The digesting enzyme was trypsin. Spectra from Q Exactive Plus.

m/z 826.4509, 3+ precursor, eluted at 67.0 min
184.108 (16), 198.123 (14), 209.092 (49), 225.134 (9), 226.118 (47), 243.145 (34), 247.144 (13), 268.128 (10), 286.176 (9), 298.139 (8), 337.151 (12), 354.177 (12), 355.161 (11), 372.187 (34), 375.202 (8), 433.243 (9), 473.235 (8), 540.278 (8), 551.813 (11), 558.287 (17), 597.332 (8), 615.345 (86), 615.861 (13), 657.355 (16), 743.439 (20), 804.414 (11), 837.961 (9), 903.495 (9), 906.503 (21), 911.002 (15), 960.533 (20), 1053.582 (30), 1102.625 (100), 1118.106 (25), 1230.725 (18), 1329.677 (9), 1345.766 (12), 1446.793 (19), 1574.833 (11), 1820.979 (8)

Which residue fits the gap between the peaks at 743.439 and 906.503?
Observed difference: 163.064. Matching residue: tyrosine (Y). Residue mass: 163.063.

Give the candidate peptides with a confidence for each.
NKESVVFVQTDKPVYKPGQSVK
Confidence in the match: almost certain

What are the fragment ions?
225.134,b2-H2O
226.118,b2-NH3
243.145,b2
247.144,int VF
286.176,int SVV
354.177,b3-H2O
355.161,b3-NH3
372.187,b3
375.202,int FVQ
433.243,int SVVF
473.235,int QTDK
540.278,b5-H2O
551.813,y10++
558.287,b5
597.332,y6-H2O
615.345,y6
615.861,y11++
657.355,b6
743.439,y7
903.495,b8
906.503,y8
911.002,y16++
960.533,y17++
1053.582,y19++
1102.625,y10
1118.106,y20++
1230.725,y11
1446.793,y13
1820.979,y16

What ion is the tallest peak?
That's y10 at m/z 1102.625, in other words the last 10 residues (PVYKPGQSVK), charge 1+.

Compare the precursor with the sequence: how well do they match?
Theoretical m/z = 826.4515, thus error = -0.7 ppm.

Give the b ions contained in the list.
b2, b3, b5, b6 and b8.

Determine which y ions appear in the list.
y6, y7, y8, y10, y11, y13, y16, y17, y19 and y20.